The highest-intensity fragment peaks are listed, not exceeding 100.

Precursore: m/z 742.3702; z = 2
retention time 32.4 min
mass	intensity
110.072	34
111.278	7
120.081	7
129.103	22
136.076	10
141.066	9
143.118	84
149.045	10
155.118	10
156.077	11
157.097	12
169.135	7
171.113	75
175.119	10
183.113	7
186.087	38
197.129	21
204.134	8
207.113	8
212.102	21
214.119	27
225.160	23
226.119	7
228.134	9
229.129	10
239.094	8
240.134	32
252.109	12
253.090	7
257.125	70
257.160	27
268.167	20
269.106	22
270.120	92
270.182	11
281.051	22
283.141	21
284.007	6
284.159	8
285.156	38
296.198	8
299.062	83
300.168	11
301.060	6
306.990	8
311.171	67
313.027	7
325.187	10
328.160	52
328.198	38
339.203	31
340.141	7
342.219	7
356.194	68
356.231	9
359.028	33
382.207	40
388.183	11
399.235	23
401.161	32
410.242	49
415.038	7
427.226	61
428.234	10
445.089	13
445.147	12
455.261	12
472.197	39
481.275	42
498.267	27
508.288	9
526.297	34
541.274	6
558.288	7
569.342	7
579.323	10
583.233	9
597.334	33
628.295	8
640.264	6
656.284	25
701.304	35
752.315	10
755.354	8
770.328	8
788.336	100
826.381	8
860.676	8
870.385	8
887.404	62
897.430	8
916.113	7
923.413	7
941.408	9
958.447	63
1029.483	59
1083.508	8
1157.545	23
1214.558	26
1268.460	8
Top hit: AVVGGAAAVSTQAMHN (99%)
Formula: C61H102N20O21S
Calculated mass: 1482.7249 Da
Error: +0.6 ppm
Explained intensity: 46%
Protein match: Leucine-rich repeat and calponin homology domain-containing protein 4 (LRCH4, O75427)
Protein positions: 440-455
Precursor neutral mass: 1482.726 Da
Interpreted peaks: 110.072 immonium H, 143.118 a2, 171.113 b2, 186.087 internal-GGA, 214.119 internal-VGG, 252.109 y2-18, 257.125 internal-GGAA, 270.120 y2, 270.182 b3, 285.156 internal-VGGA, 340.141 internal-AMH, 388.183 internal-STQA, 401.161 y3, 455.261 b6, 472.197 y4, 508.288 b7-18, 526.297 b7, 569.342 a8, 579.323 b8-18, 583.233 y5-17, 597.334 b8, 701.304 y6, 770.328 y7-18, 788.336 y7, 870.385 y8-17, 887.404 y8, 941.408 y9-17, 958.447 y9, 1029.483 y10, 1157.545 y12, 1214.558 y13

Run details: The analysed material came from Homo sapiens. Tandem mass spectra were obtained by HCD.